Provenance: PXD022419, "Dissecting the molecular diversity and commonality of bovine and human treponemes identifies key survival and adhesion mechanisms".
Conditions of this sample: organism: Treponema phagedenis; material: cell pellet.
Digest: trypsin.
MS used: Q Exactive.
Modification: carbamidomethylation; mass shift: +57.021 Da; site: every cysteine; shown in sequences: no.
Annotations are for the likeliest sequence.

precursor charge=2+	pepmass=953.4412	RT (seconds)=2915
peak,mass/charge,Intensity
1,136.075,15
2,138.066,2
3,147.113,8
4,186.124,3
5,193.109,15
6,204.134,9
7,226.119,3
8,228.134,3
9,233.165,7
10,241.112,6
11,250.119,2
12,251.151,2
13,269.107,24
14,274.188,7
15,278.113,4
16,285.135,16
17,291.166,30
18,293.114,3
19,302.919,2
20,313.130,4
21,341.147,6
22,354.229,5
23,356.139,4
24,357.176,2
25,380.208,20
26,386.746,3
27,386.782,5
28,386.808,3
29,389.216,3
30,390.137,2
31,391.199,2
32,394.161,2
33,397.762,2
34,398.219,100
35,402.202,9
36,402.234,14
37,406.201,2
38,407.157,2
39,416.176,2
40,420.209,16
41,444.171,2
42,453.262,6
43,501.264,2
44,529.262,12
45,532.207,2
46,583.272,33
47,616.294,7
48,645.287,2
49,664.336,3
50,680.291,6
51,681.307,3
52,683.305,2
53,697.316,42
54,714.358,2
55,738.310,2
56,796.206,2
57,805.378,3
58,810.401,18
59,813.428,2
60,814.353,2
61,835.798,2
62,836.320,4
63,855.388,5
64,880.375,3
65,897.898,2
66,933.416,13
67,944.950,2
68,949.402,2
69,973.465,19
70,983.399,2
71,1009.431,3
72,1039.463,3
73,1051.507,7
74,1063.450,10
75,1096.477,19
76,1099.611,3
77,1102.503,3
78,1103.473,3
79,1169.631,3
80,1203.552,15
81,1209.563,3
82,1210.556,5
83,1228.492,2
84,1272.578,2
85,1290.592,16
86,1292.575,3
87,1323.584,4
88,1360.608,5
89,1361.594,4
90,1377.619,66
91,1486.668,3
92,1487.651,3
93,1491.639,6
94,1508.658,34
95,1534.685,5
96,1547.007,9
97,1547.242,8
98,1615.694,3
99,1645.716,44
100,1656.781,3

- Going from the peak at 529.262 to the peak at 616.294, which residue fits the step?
  The separation is 87.032, consistent with serine (S) at residue mass 87.032.

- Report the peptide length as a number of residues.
  Residues: 16.

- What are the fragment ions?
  [(147.113, "y1 +K"), (204.134, "y2 +G"), (291.166, "y3 +S"), (420.209, "y4 +E"), (583.272, "y5 +Y"), (697.316, "y6 +N"), (810.401, "y7 +L"), (973.465, "y8 +Y"), (1102.503, "y9 +E"), (1203.552, "y10 +T"), (1290.592, "y11 +S"), (1377.619, "y12 +S"), (1508.658, "y13 +M"), (1645.716, "y14 +H"), (398.219, "b3 +LFH"), (529.262, "b4 +M"), (616.294, "b5 +S"), (933.416, "b8 +STE"), (1096.477, "b9 +Y"), (1209.563, "b10 +L"), (1486.668, "b12 +NY"), (186.124, "y2-H2O"), (402.202, "y4-H2O"), (680.291, "y6-NH3"), (1272.578, "y11-H2O"), (1491.639, "y13-NH3"), (814.353, "y14-H2O++"), (380.208, "b3-H2O"), (233.165, "a2"), (501.264, "a4"), (228.134, "int. LN"), (241.112, "int. HM-CO"), (250.119, "int. NY-CO"), (269.107, "int. HM"), (278.113, "int. NY"), (285.135, "int. FH"), (293.114, "int. EY"), (356.139, "int. HMS"), (391.199, "int. YLN"), (394.161, "int. TEY"), (406.201, "int. EYL"), (407.157, "int. NYE"), (416.176, "int. FHM"), (136.075, "immonium Y")]

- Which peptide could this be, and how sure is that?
  - LFHMSSTEYLNYESGK (confidence 0.99)

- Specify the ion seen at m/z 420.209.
  Ion: y4. m/z: 420.209. Corresponds to the last 4 residues (ESGK), charge 1+.

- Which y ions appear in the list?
  y1, y2, y3, y4, y5, y6, y7, y8, y9, y10, y11, y12, y13 and y14.

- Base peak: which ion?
  m/z 398.219: b3, the first 3 residues (LFH), charge 1+.

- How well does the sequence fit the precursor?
  A theoretical m/z of 953.4380 puts the error at +3.3 ppm.